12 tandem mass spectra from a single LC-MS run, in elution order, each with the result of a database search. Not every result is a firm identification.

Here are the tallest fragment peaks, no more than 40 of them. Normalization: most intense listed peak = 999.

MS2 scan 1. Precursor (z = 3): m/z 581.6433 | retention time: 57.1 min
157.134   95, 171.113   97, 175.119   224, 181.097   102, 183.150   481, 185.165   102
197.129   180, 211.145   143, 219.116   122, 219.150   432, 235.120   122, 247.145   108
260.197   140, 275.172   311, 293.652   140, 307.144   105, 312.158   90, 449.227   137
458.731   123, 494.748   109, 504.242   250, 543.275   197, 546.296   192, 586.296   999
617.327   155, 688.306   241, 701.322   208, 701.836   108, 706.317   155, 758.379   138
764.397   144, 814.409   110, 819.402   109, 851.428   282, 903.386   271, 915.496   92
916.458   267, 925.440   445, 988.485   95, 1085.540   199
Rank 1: KVLTDTPHSFLGGN(deam)GAK (confidence 95%)
Modifications: deamidation on N14
Cleavages seen: 9 of 16
Order not fixed by the main ion series: K1-V2, T4-T6, G12-N14, G15-K17
Fragment ions:
- y3, 275.172
- y6, 504.242
- y7, 617.327
- y8, 764.397
- y9, 851.428
- y10, 988.485
- y10++, 494.748
- y11, 1085.540
- y11++, 543.275
- y14++, 701.836
- y15++, 758.379
- b2-NH3, 211.145

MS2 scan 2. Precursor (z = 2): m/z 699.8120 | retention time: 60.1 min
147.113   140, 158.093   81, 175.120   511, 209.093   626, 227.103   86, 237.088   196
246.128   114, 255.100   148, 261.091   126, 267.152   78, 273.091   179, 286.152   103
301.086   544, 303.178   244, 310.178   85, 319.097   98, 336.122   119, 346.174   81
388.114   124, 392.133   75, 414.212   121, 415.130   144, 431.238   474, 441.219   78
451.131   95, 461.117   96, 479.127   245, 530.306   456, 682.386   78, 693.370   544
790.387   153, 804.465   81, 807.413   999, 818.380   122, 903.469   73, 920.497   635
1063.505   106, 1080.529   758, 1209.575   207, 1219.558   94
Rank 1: (ac)-M(ox)EC(cam)LNYVQQR (confidence 90%)
Modifications: acetylation on the N-terminus, oxidation on M1 and carbamidomethylation on C3
Cleavages seen: 9 of 9
Source protein: Transferrin (692564, O97158)
Order not fixed by the main ion series: none
Fragment ions:
- y1, 175.120
- y2, 303.178
- y3, 431.238
- y4, 530.306
- y5, 693.370
- y6, 807.413
- y7, 920.497
- y8, 1080.529
- y9, 1209.575
- b2, 319.097
- b3, 479.127
- y1-NH3, 158.093
- y2-NH3, 286.152
- y3-NH3, 414.212
- y6-NH3, 790.387
- y7-NH3, 903.469
- y8-NH3, 1063.505
- b2-CH4SO, 255.100
- b2-H2O, 301.086
- b3-CH4SO, 415.130
- b3-H2O, 461.117
- a3, 451.131

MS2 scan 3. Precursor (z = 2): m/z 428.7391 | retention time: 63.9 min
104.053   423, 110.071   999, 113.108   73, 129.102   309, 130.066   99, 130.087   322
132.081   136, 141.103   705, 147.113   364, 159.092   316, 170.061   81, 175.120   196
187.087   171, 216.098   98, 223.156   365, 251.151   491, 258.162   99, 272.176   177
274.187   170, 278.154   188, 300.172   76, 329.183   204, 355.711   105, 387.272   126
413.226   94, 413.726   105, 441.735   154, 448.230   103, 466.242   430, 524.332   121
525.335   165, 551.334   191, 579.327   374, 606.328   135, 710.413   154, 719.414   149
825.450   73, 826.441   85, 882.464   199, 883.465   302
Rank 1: HLTNLMK (confidence 98%)
Modifications: none
Cleavages seen: 5 of 6
Order not fixed by the main ion series: T3-N4
Fragment ions:
- y1, 147.113
- y2, 278.154
- y5, 606.328
- y6, 719.414
- b2, 251.151
- b4, 466.242
- b5, 579.327
- y1-H2O, 129.102
- y1-NH3, 130.087
- b4-H2O, 448.230
- a2, 223.156
- a5, 551.334
- internal-TN, 216.098
- internal-LTN, 329.183
- imm. M, 104.053
- imm. H, 110.071

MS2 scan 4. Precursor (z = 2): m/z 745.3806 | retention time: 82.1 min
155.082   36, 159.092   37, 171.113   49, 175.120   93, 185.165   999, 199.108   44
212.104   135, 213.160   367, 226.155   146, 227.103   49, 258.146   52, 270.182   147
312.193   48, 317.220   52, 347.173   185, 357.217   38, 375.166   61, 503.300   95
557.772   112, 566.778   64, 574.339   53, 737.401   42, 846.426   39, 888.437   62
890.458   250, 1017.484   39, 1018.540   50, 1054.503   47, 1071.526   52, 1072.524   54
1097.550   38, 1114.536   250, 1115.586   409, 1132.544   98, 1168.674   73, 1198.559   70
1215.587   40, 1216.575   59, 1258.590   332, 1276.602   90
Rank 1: PGGYPKPTISWMR (confidence 75%)
Fragment ions:
- y1, 175.120
- y7, 890.458
- b2, 155.082
- b3, 212.104
- b4, 375.166
- a4, 347.173
- internal-PTI, 312.193
- imm. W, 159.092

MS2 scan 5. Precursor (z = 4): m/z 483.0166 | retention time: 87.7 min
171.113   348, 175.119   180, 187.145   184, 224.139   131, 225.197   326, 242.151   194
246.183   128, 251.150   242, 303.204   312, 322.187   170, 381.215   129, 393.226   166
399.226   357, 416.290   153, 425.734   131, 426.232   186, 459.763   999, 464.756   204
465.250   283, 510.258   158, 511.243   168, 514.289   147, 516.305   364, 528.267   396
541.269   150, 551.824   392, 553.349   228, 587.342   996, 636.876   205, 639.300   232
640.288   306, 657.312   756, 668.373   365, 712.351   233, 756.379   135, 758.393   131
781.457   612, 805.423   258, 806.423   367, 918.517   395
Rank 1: (ac)-KLDEEVAALHLDHLGVK (confidence 90%)
Modifications: acetylation on the N-terminus
Cleavages seen: 14 of 16
Source protein: Adenosylhomocysteinase (100101173, Q1HPU7)
Order not fixed by the main ion series: L2-D3, V16-K17
Fragment ions:
- y2, 246.183
- y3, 303.204
- y4, 416.290
- y5, 553.349
- y6, 668.373
- y7, 781.457
- y8, 918.517
- y8++, 459.763
- y9++, 516.305
- y10++, 551.824
- y11++, 587.342
- y12++, 636.876
- b1, 171.113
- b3, 399.226
- b4, 528.267
- b5, 657.312
- b6, 756.379
- b3-H2O, 381.215
- b4-H2O, 510.258
- b4-NH3, 511.243
- b5-H2O, 639.300
- b5-NH3, 640.288
- b14-NH3++, 805.423
- internal-VAA, 242.151
- internal-LH, 251.150
- internal-ALH, 322.187
- internal-AALH, 393.226

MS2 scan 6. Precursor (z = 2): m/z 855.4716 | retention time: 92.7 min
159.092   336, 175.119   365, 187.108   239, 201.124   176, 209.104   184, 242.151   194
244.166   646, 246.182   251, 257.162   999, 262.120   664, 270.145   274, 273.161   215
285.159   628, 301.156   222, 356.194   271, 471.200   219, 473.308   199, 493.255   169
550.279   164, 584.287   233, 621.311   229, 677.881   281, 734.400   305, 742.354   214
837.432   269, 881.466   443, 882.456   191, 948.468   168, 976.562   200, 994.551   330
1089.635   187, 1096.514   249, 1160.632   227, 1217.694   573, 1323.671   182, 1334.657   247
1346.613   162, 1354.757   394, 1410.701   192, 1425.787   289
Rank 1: (cam)-NIAHGALFLQDNLVK (confidence 65%)
Fragment ions:
- y2, 246.182
- y4, 473.308
- y8, 976.562
- y9, 1089.635
- y11, 1217.694
- y12, 1354.757
- y12++, 677.881
- y13, 1425.787
- b2, 285.159
- b3, 356.194
- b4, 493.255
- b5, 550.279
- b6, 621.311
- b7, 734.400
- b8, 881.466
- b9, 994.551
- b12-NH3, 1334.657
- a2, 257.162
- internal-AH, 209.104
- internal-LQ, 242.151

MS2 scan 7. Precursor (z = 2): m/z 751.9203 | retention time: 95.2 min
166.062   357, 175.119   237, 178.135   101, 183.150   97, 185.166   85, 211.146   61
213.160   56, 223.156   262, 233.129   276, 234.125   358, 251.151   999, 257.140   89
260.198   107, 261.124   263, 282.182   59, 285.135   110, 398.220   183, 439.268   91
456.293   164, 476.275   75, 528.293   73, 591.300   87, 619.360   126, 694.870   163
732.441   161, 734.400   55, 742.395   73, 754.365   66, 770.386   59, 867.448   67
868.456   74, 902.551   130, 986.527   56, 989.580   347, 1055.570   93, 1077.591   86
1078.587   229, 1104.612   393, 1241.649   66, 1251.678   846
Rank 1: LHFDSGILYPALR via the M+1 peak (confidence 90%)
Modifications: none
Cleavages seen: 9 of 12
Source protein: Glutathione S-transferase 1 (692684, Q86PP4)
Order not fixed by the main ion series: G6-I7, P10-L12
Fragment ions:
- y1, 175.119
- y4, 456.293
- y5, 619.360
- y6, 732.441
- y8, 902.551
- y9, 989.580
- y10, 1104.612
- y11, 1251.678
- y12++, 694.870
- b2, 251.151
- b3, 398.220
- b7, 770.386
- y4-NH3, 439.268
- a2, 223.156
- a7, 742.395
- internal-YP-CO, 233.129
- internal-HF-CO, 257.140
- internal-YP, 261.124
- internal-PAL, 282.182
- internal-HF, 285.135

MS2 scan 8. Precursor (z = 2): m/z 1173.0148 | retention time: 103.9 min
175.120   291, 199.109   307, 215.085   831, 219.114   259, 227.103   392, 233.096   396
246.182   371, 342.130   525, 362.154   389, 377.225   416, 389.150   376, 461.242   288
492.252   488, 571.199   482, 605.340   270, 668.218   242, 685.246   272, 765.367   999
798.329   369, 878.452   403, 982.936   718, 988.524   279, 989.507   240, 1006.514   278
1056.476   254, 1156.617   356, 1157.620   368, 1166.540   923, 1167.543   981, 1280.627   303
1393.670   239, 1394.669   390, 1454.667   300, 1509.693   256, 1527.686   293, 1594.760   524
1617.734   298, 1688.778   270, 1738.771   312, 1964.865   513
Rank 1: MTFPEDNDN(deam)IC(cam)QIC(cam)LDMVK via the M+1 peak (confidence 50%); alternatively MTFPEDN(deam)DNIC(cam)QIC(cam)LDMVK via the M+1 peak (confidence 40%)
Fragment ions for the first candidate:
- y2, 246.182
- y3, 377.225
- y4, 492.252
- y5, 605.340
- y6, 765.367
- y7, 878.452
- y8, 1006.514
- y9, 1166.540
- y11, 1394.669
- y12, 1509.693
- y14, 1738.771
- y16, 1964.865
- y16++, 982.936
- y17++, 1056.476
- b2, 233.096
- y8-NH3, 989.507
- b2-H2O, 215.085
- b3-H2O, 362.154
- internal-PE-CO, 199.109
- internal-PE, 227.103
- internal-PED, 342.130
- internal-N(deam)IC(cam), 389.150
- y9 M+1, 1167.543

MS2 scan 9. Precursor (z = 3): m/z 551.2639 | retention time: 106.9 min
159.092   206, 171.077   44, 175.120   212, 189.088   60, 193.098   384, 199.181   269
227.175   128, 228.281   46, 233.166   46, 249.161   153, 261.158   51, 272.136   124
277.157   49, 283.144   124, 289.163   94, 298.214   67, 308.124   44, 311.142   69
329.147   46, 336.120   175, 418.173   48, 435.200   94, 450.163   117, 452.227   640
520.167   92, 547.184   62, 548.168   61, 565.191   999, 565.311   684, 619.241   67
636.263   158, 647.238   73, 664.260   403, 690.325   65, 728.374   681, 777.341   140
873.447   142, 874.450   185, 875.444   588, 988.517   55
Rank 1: (cam)-YDNDVLFYIYNR (confidence 60%); alternatively YD(cam)NDVLFYIYNR (confidence 15%)
The peaks do not settle the modification site.
Fragment ions for the first candidate:
- y1, 175.120
- y2, 289.163
- y3, 452.227
- y4, 565.311
- y5, 728.374
- y6, 875.444
- b2, 336.120
- b3, 450.163
- b4, 565.191
- b5, 664.260
- b6, 777.341
- y2-NH3, 272.136
- y3-NH3, 435.200
- b4-H2O, 547.184
- b4-NH3, 548.168
- b5-NH3, 647.238
- a1, 193.098
- a2, 308.124
- a5, 636.263
- internal-YI-CO, 249.161
- internal-YI, 277.157
- internal-FY-CO, 283.144
- internal-FY, 311.142
- internal-NDV, 329.147

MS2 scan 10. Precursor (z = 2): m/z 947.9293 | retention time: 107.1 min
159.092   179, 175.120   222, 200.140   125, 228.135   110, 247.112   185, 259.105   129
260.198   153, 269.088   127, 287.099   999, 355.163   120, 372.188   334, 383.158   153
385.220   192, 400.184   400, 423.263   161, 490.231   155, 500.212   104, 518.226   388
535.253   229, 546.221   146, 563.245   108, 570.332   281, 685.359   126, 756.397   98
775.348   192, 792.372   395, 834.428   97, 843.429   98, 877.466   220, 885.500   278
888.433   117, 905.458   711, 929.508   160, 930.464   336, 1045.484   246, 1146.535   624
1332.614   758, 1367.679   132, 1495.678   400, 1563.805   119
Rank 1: N(deam)GNLYWTDSSADFYLK (confidence 60%); alternatively NGN(deam)LYWTDSSADFYLK (confidence 30%)
The peaks do not settle the modification site.
Source protein: Strictosidine synthase conserved region domain-containing protein (A0A8R2APC6)
Fragment ions for the first candidate:
- y2, 260.198
- y3, 423.263
- y4, 570.332
- y5, 685.359
- y6, 756.397
- y7, 843.429
- y8, 930.464
- y9, 1045.484
- y10, 1146.535
- y11, 1332.614
- y12, 1495.678
- b3, 287.099
- b4, 400.184
- b5, 563.245
- b3-H2O, 269.088
- b4-NH3, 383.158
- b5-NH3, 546.221
- a3, 259.105
- a4, 372.188
- a5, 535.253
- internal-NL-CO, 200.140
- internal-NL, 228.135
- imm. W, 159.092

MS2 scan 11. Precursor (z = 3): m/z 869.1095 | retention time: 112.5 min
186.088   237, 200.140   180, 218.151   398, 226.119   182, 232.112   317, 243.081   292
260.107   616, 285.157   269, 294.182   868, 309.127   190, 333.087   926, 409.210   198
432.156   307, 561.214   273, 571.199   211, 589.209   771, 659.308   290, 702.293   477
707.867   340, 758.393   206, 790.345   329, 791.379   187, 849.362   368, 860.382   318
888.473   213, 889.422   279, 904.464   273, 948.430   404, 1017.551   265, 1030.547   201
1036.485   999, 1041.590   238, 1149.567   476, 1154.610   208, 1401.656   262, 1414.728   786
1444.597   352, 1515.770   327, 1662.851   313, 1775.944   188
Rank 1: VC(cam)GDLGQVLFTPYHLLDEESIAK via the M+1 peak (confidence 99%)
Modifications: carbamidomethylation on C2
Cleavages seen: 12 of 22
Source protein: NADH dehydrogenase [ubiquinone] 1 alpha subcomplex subunit 9, mitochondrial (101738045, A0A8R2AJB3)
Order not fixed by the main ion series: V1-C2, G3-D4, G6-V8, P12-Y13, D17-I21, A22-K23
Fragment ions:
- y2, 218.151
- y7, 791.379
- y8, 904.464
- y9, 1017.551
- y10, 1154.610
- y12, 1414.728
- y12++, 707.867
- y13, 1515.770
- y13++, 758.393
- y14, 1662.851
- y15, 1775.944
- y15++, 888.473
- y18++, 1030.547
- b2, 260.107
- b4, 432.156
- y2-H2O, 200.140
- a2, 232.112
- internal-GQV, 285.157
- internal-C(cam)GD, 333.087

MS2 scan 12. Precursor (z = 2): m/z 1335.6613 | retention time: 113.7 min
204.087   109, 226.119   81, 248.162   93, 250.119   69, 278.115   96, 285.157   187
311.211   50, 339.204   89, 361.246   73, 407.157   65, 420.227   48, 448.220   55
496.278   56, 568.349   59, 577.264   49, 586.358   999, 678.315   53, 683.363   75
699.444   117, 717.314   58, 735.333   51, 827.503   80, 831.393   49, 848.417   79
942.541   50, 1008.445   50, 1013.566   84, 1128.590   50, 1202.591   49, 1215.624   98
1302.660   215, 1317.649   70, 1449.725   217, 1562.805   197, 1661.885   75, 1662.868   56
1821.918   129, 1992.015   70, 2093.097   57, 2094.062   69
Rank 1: AVNYETGLC(cam)VLFSSDADQLPGALTK via the M+1 peak (confidence 99%)
Modifications: carbamidomethylation on C9
Cleavages seen: 18 of 24
Source protein: Uncharacterized protein (A0A8R2AQ50)
Order not fixed by the main ion series: A1-N3, A16-D17, P20-A22, T24-K25
Fragment ions:
- y2, 248.162
- y3, 361.246
- y6, 586.358
- y7, 699.444
- y8, 827.503
- y10, 1013.566
- y11, 1128.590
- y12, 1215.624
- y13, 1302.660
- y14, 1449.725
- y15, 1562.805
- y16, 1661.885
- y17, 1821.918
- y19, 1992.015
- b3, 285.157
- b4, 448.220
- b5, 577.264
- b6, 678.315
- b7, 735.333
- b8, 848.417
- b9, 1008.445
- y6-H2O, 568.349
- b8-NH3, 831.393
- b11-H2O, 1202.591
- a4, 420.227
- internal-PGA, 226.119
- internal-NY-CO, 250.119
- internal-NY, 278.115
- internal-QLP, 339.204
- internal-NYE, 407.157

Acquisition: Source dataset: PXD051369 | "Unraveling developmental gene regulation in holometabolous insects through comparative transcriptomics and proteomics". Sample from Bombyx mori. Sample details: material: whole animal; time: pupa, day 3 post-pupation; stage: pupa. Proteins were digested with trypsin. Instrument: Orbitrap Exploris 480, HCD.